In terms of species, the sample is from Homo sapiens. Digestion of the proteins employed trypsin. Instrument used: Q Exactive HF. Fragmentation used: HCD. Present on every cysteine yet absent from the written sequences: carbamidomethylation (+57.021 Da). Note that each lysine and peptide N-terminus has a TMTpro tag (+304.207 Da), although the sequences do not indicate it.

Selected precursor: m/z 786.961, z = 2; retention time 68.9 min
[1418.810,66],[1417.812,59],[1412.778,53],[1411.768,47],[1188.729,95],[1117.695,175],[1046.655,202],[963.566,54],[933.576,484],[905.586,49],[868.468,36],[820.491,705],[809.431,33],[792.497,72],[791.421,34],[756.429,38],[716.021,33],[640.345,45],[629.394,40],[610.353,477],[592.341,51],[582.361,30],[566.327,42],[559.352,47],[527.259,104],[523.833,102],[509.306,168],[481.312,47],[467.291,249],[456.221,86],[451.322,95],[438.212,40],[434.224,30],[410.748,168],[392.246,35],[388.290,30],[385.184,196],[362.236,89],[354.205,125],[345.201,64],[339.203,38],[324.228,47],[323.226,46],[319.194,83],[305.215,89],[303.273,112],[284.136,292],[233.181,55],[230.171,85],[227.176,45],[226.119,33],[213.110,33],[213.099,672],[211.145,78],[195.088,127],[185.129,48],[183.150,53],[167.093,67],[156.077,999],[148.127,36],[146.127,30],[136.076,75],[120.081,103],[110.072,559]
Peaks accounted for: [(156.077, "y(1)"), (213.099, "y(2)"), (284.136, "y(3)"), (385.184, "y(4)"), (456.221, "y(5)"), (527.259, "y(6)"), (640.345, "y(7)"), (963.566, "y(10)"), (362.236, "b(1)"), (509.306, "b(2)"), (610.353, "b(3)"), (820.491, "b(5)"), (933.576, "b(6)"), (1046.655, "b(7)"), (1117.695, "b(8)"), (1188.729, "b(9)"), (195.088, "y(2)-H2O"), (438.212, "y(5)-H2O"), (592.341, "b(3)-H2O"), (481.312, "a(2)"), (582.361, "a(3)"), (792.497, "a(5)"), (905.586, "a(6)"), (183.150, "int(PL-CO)"), (185.129, "int(LA)"), (211.145, "int(PL)"), (227.176, "int(LI)"), (324.228, "int(PLI)"), (110.072, "immonium H"), (120.081, "immonium F"), (305.215, "intact tag")]
Likeliest peptide: GFTPLILAATAGH, probability 99%
Chemical formula: C67[13C]7H118N16[15N]2O19
Calculated monoisotopic mass: 1571.8996 Da
Explained intensity: 75%
Bond coverage: 11 of 12
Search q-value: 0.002
Observed mass: 1571.907 Da
Stretches of unproven order: P4-L5